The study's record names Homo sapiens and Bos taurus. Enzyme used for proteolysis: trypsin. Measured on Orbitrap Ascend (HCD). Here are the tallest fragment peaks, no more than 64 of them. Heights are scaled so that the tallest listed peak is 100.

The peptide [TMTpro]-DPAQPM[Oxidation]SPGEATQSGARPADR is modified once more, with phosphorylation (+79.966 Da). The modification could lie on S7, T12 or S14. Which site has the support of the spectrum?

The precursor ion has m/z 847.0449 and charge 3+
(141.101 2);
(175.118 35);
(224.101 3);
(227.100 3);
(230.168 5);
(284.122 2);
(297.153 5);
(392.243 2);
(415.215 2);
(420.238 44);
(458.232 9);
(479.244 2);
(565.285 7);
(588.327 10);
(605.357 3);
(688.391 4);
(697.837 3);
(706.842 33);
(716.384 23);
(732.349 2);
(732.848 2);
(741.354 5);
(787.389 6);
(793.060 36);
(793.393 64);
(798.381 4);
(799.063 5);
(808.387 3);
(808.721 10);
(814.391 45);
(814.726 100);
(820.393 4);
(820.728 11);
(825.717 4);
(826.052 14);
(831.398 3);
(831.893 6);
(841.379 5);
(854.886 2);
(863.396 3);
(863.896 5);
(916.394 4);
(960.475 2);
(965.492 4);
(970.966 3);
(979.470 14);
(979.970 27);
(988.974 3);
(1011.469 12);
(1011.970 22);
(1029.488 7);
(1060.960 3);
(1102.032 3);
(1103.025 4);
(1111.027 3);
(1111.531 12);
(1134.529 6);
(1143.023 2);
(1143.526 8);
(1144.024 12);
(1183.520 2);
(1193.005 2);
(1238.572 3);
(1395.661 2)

The site is S7, that is, [TMTpro]-DPAQPM[Oxidation]S[Phospho]PGEATQSGARPADR. y(11) 2+ at 565.285 and y(14) 2+ at 706.842 can be matched with the modification on S7, but not with it on T12. Compatible with y(9) 2+ at 479.244, y(11) 2+ at 565.285 and y(14) 2+ at 706.842: S7. Not compatible: S14.

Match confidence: high
Fragment annotation:
175.118 y(1)
458.232 y(4)
415.215 y(8) 2+
479.244 y(9) 2+
565.285 y(11) 2+
706.842 y(14) 2+
420.238 b(1)
588.327 b(3)
716.384 b(4)
960.475 b(6)
1395.661 y(14)-NH3
697.837 y(14)-H2O 2+
741.354 y(15)-H3PO4 2+
863.396 y(17)-H3PO4 2+
1011.469 y(20)-H3PO4 2+
1029.488 b(7)-H3PO4
392.243 a(1)
688.391 a(4)
814.391 precursor-H3PO4 3+
825.717 precursor-CH4SO 3+
841.379 precursor-NH3 3+
284.122 PGE internal
297.153 PAQ internal
814.726 precursor-H3PO4 3+ iso1
863.896 y(17)-H3PO4 2+ iso1
1011.970 y(20)-H3PO4 2+ iso1